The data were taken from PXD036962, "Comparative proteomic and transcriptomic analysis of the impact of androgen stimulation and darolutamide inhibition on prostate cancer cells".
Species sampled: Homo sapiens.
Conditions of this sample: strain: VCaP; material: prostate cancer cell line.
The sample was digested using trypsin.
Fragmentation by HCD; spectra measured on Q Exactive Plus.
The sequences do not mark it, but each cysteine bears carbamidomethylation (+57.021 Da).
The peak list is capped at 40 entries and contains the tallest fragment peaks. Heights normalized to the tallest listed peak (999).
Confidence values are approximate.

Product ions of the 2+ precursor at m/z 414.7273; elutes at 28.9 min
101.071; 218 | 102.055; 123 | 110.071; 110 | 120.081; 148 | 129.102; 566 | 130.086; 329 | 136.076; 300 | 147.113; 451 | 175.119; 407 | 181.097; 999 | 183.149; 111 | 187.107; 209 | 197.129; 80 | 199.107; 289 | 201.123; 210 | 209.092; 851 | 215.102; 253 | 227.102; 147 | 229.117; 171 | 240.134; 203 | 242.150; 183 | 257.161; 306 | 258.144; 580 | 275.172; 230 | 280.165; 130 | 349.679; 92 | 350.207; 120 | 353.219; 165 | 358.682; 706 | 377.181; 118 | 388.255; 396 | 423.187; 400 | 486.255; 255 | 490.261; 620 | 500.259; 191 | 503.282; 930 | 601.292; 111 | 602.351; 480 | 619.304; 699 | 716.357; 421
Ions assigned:
101.07,immonium Q
102.06,a1
129.10,y1-H2O
130.09,y1-NH3
147.11,y1
187.11,VD-CO internal
197.13,PV internal
199.11,a2
201.12,DL-CO internal
209.09,b2-H2O
215.10,VD internal
227.10,b2
229.12,DL internal
242.15,LQ internal
257.16,y2-H2O
258.14,y2-NH3
275.17,y2
350.21,y6 2+
388.26,y3
423.19,b4-H2O
486.26,y4-NH3
503.28,y4
602.35,y5
Best hit: EPVDLQK
Posterior probability: 99%
PTMs: none
Formula: C36H61N9O13
Calculated mass: 827.4389 Da
Share of listed intensity explained: 58%
Backbone bonds with an ion: 6 of 6
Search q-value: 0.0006
Source protein: Zinc finger protein 148 (ZNF148, Q9UQR1)
Location: 136-142
Organism: Homo sapiens
Order not shown by the fragments: none